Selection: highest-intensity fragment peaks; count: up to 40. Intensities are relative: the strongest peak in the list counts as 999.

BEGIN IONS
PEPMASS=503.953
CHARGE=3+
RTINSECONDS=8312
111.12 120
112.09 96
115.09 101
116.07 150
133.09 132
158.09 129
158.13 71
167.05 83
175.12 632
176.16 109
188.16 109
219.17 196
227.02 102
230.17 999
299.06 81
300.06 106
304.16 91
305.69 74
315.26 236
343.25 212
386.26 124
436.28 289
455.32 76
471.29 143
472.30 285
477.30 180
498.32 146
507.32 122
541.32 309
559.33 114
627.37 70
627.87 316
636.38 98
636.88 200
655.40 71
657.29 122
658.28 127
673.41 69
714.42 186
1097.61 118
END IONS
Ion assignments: 175.12 y(1) +R, 304.16 y(2) +E, 436.28 y(5)++ +PK[+229.1629]L, 343.25 b(1) +[+229.1629]-I, 472.30 b(2) +E, 158.09 y(1)-NH3, 541.32 b(3)-H3PO4, 498.32 b(5)-H3PO4++, 315.26 a(1), 471.29 prec-H3PO4+++, 112.09 R-NH3 immonium, 230.17 intact tag
Match: [+229.1629]-IES[+79.9663]PK[+229.1629]LER, probability 0.99
Mods: a TMT 6/10/11-plex tag on the N-terminus, phosphorylation on S3 and a TMT 6/10/11-plex tag on K5; Formula: C58[13C]8H115N14[15N]2O21P; Bonds covered: 5 of 7; Protein match: Heat shock protein 105 kDa (HSPH1, Q92598); Residues: 807-814; Neutral mass: 1508.837 Da; Order not shown by the fragments: P4-L6

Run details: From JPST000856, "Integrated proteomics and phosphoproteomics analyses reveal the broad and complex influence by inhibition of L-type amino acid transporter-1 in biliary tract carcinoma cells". The sample material stems from Homo sapiens. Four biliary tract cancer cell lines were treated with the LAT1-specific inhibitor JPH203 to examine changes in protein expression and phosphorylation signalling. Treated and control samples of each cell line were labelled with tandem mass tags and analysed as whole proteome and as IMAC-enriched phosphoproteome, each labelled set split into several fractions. Digestion: trypsin. The spectra were recorded on Q Exactive.